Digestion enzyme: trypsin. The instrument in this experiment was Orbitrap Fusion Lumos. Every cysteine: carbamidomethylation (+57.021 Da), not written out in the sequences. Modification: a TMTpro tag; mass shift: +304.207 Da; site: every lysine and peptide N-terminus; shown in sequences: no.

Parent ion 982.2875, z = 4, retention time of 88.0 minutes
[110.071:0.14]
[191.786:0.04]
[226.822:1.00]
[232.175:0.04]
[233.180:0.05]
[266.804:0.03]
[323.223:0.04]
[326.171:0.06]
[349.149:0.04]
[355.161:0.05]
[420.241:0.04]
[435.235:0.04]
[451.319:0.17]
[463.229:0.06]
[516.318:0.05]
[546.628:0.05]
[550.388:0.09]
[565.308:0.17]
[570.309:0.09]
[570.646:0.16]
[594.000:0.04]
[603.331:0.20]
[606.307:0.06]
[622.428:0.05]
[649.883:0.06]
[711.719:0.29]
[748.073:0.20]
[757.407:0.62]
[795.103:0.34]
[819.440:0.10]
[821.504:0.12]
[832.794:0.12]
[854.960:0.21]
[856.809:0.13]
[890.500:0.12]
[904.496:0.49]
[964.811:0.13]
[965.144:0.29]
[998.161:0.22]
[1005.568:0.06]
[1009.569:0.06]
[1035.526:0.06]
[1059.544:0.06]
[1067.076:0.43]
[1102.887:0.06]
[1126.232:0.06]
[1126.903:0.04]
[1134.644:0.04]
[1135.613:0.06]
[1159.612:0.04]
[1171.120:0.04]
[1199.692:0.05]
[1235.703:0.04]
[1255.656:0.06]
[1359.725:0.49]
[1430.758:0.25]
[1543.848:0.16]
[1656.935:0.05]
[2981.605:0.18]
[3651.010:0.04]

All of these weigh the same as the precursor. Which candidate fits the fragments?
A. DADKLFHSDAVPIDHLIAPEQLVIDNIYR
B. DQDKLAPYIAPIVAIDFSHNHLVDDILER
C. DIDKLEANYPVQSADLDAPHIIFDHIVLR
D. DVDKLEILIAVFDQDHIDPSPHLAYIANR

A = DADKLFHSDAVPIDHLIAPEQLVIDNIYR. The number of matched b and y ions is 22 for A, 2 for B, 1 for C and 2 for D.

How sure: 99%
Peak identities: 565.31 [y4], 1005.57 [y8], 1359.73 [y11], 1430.76 [y12], 1543.85 [y13], 1656.94 [y14], 420.24 [b1], 606.31 [b3], 649.88 [b6^2], 819.44 [b9^2], 546.63 [b9^3], 854.96 [b10^2], 570.31 [b10^3], 904.50 [b11^2], 603.33 [b11^3], 1009.57 [b13^2], 1067.08 [b14^2], 711.72 [b14^3], 1135.61 [b15^2], 757.41 [b15^3], 795.10 [b16^3], 832.79 [b17^3], 326.17 [int(PID)], 355.16 [int(PEQ)], 463.23 [int(PIDH)], 110.07 [imm. H], 570.65 [b10^3 13C]